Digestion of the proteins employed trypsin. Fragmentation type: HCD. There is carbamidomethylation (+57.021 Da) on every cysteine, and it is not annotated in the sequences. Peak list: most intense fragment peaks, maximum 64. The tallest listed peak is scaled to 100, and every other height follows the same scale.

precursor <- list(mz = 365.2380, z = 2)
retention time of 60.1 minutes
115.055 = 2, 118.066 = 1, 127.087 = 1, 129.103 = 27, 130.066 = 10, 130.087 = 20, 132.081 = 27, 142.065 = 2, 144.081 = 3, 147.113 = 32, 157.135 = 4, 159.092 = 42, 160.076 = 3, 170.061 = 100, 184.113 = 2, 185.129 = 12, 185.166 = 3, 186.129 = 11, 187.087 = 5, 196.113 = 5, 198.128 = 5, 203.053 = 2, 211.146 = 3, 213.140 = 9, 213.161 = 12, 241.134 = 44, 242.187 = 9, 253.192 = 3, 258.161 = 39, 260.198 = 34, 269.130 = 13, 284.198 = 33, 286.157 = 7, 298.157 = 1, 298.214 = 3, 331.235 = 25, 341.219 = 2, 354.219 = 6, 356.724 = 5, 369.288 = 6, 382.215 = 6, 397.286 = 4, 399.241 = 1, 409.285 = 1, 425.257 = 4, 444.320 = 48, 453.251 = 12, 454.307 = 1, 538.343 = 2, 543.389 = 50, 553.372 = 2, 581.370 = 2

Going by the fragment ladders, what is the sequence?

The precursor, m/z 365.2380 with charge state 2+, has neutral mass 728.461 Da.

y series, reading in from the C-terminus, initial value water plus a proton (19.018):
y1 147.113: +128.095 = K
y2 260.198: +113.085 = L/I
y3 331.235: +71.037 = A
y4 444.320: +113.085 = L/I
y5 543.389: +99.069 = V
Beyond the last y ion, up to the whole peptide (MH+): 186.08 = W

For the b series, read from the N-terminus and start from a proton (1.007):
b2 286.157: +285.150 = a gap that may be E + R, or V + W (this step gives no order)
b3 399.241: +113.084 = L/I
MH+ minus water minus the last b ion: 312.22 = tentatively R + R

Spectrum assigned to WVLALK (calc. 728.458 Da). These steps cannot tell L from I.

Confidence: high
Ions assigned: 543.389 y5, 444.320 y4, 159.092 imm. W, 258.161 a2, 260.198 y2, 284.198 int VLA, 147.113 y1, 129.103 y1-H2O, 331.235 y3, 130.087 y1-NH3, 213.161 int VL, 185.129 int LA, 242.187 y2-H2O, 286.157 b2, 356.724 p-NH3^2+, 157.135 int LA-CO, 397.286 int VLAL, 298.214 int LAL, 185.166 int VL-CO, 399.241 b3